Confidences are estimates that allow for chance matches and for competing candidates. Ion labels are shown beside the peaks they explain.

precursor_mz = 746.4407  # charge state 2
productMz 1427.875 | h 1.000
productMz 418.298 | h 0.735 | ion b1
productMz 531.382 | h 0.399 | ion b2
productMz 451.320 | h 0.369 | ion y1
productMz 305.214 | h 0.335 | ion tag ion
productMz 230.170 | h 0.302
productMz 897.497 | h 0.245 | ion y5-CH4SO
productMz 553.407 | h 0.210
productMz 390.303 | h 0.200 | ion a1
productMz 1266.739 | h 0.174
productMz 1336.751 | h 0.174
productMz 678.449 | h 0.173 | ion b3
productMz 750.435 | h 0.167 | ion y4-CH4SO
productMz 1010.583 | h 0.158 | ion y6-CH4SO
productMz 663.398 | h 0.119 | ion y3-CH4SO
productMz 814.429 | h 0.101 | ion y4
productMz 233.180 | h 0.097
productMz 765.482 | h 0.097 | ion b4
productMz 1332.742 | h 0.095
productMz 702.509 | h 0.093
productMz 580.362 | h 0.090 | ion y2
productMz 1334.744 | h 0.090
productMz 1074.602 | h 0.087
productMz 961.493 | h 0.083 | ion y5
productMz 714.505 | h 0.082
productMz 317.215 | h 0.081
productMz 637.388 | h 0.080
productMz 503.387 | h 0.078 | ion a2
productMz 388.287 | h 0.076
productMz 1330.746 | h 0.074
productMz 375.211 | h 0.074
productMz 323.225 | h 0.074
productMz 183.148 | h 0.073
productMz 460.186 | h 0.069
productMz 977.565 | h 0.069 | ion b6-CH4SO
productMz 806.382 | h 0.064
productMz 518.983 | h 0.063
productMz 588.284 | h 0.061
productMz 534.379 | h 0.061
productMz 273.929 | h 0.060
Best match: [+304.2071]-LIFSM[+15.9949]EK[+304.2071]
Chance of being right: 99%
Modified residues: a TMTpro tag on the N-terminus, oxidation on M5 and a TMTpro tag on K7 | Calculated mass: 1490.8664 Da | Explained intensity: 51% | Cleavages seen: 6 of 6 | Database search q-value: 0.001 | Source protein: Protein odr-4 homolog (Odr4, Q4PJX1) | Protein's organism: Mus musculus | Order not shown by the fragments: none

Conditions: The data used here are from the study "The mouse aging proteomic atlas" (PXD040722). Sample species: Mus musculus. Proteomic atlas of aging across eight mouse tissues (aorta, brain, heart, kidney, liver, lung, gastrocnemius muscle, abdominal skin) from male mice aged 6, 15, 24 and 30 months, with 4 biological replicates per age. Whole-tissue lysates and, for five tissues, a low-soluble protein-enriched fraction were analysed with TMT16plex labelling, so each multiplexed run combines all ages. The peptides result from digestion with trypsin. Run on Orbitrap Fusion Lumos.